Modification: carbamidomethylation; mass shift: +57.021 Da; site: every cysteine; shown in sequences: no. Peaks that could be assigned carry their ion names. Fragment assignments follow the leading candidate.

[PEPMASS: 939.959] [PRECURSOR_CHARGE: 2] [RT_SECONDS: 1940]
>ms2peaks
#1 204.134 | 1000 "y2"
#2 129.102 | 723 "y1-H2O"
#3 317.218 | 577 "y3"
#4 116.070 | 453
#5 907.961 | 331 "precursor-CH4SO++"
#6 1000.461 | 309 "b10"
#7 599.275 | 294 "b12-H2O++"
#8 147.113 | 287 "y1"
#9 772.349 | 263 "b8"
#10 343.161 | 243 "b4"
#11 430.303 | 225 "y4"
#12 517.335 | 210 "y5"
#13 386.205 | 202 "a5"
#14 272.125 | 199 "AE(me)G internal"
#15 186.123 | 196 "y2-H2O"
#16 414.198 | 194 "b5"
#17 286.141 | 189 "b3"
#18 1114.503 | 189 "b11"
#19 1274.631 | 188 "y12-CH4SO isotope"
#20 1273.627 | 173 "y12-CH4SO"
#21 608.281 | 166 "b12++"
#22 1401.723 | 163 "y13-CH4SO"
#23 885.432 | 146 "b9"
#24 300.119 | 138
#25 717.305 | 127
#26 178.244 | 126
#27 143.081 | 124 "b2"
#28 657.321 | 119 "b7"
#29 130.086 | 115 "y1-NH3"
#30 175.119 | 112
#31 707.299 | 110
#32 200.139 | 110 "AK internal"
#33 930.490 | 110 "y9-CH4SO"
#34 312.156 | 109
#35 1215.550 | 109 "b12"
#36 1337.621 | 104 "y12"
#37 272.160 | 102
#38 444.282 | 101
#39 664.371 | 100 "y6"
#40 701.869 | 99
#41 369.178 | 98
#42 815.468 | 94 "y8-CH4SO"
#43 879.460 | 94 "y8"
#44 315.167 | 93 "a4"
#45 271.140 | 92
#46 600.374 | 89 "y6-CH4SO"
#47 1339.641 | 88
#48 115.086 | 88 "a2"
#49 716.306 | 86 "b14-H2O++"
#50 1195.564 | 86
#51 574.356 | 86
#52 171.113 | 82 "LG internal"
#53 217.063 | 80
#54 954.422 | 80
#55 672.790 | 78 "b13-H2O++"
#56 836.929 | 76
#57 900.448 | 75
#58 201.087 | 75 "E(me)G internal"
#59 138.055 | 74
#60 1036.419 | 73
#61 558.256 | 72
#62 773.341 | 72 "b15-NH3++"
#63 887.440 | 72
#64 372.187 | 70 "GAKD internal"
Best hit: AAE(me)GAKDDLDNTM(ox)SLLGK
Conf.: good, 85%
Other possibilities: -
Mods: methylation on E3 and oxidation on M13; Formula: C77H131N21O31S; Monoisotopic mass: 1877.9041 Da; Bonds covered: 16 of 17; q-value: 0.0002; Precursor neutral mass: 1877.903 Da

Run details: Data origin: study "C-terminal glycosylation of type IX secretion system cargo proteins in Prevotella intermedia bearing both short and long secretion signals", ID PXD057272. Taxon: Prevotella intermedia ATCC 25611 = DSM 20706. The sample: strain: ATCC 25611; medium: brain-heart infusion and tryptic soy broth with hemin, vitamin K and cysteine; time: 24 h growth. The proteins had been digested by trypsin. MS used: Orbitrap Fusion Lumos.